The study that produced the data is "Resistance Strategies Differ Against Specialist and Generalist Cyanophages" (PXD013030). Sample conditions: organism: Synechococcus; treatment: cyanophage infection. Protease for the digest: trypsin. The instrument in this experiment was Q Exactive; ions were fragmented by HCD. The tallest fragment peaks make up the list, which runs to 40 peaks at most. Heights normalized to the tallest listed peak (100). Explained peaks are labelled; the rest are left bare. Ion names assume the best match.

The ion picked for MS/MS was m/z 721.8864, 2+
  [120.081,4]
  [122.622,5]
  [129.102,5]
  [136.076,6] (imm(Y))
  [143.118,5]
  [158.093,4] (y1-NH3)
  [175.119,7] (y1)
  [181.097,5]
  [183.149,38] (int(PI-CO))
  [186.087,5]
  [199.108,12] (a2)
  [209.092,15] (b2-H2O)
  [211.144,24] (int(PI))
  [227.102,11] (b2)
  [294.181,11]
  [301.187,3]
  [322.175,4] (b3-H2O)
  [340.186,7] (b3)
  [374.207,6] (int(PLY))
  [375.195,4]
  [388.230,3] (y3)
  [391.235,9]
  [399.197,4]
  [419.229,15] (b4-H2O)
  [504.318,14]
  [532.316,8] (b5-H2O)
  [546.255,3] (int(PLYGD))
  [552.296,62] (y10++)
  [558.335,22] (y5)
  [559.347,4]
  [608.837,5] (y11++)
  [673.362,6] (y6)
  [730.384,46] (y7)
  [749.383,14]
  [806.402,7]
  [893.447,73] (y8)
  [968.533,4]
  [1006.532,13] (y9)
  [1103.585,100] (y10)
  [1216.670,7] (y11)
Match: EPIPLYGDGLNVR - 99%
Mods: none
Elemental formula: C65H103N17O20
Monoisotopic mass: 1441.7565 Da
Mass error: +1.2 ppm
Observed mass: 1441.758 Da
Residues the ladder does not order: E1-P2, G9-L10, N11-V12